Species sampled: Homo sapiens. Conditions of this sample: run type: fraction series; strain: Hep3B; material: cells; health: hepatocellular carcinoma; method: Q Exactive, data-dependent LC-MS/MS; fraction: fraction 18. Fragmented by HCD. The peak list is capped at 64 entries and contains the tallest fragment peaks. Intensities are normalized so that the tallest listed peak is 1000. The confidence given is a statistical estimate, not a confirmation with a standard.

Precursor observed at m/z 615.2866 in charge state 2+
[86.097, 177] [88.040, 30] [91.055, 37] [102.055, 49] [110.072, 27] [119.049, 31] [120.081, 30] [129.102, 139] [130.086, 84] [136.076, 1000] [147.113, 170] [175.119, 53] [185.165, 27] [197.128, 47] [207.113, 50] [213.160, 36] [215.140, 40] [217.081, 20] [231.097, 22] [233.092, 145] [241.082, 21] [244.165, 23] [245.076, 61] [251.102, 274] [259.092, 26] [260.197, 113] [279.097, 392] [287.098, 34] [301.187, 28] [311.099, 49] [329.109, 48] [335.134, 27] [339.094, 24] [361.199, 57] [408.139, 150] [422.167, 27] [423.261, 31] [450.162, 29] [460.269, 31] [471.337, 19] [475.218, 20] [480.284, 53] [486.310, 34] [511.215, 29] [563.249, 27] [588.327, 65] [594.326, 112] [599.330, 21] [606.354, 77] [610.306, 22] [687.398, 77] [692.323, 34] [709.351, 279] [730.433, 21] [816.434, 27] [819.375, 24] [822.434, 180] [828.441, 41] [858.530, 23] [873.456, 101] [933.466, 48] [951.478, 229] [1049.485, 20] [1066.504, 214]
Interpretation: YDEIDNGYLK (confidence 99%)
PTMs: none
Calculated monoisotopic mass: 1228.5612 Da
Intensity explained: 72%
Bond coverage: 9 of 9
Protein match: Peroxisomal acyl-coenzyme A oxidase 1 (ACOX1, Q15067)
Taxon: Homo sapiens
Residues whose order the peaks leave open: none
Fragment matches: immonium L/I at 86.10; immonium D at 88.04; immonium E at 102.06; y1-18 at 129.10; y1-17 at 130.09; immonium Y at 136.08; y1 at 147.11; internal DE-28 at 217.08; internal DE at 245.08; a2 at 251.10; y2 at 260.20; b2 at 279.10; internal DNG at 287.10; internal NGY at 335.13; b3 at 408.14; y3 at 423.26; internal DNGY at 450.16; y4 at 480.28; y5 at 594.33; y6-17 at 692.32; y6 at 709.35; y7 at 822.43; y8-18 at 933.47; y8 at 951.48; y9-17 at 1049.49; y9 at 1066.50